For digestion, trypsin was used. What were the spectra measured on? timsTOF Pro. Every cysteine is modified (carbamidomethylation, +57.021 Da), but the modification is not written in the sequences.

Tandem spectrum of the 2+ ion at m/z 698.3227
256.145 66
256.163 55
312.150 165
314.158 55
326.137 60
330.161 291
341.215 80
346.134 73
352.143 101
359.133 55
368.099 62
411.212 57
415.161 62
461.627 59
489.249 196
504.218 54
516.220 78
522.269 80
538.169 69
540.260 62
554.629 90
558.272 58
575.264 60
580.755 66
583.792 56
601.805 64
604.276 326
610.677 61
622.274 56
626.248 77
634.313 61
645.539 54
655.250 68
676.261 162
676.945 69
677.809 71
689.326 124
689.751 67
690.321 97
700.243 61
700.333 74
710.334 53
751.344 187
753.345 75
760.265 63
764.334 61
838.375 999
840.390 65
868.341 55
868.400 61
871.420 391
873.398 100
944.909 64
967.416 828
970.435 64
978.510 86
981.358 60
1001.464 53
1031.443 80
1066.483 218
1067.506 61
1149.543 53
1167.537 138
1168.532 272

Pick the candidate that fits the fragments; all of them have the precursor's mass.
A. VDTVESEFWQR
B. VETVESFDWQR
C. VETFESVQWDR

Candidate B, VETVESFDWQR.

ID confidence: confident, 99%
Labelled peaks: 312.15 [b3-H2O] | 330.16 [b3] | 489.25 [y3] | 540.26 [b5-H2O] | 558.27 [b5] | 575.26 [y9-H2O^2] | 604.28 [y4] | 751.34 [y5] | 838.38 [y6] | 967.42 [y7] | 1066.48 [y8] | 1167.54 [y9]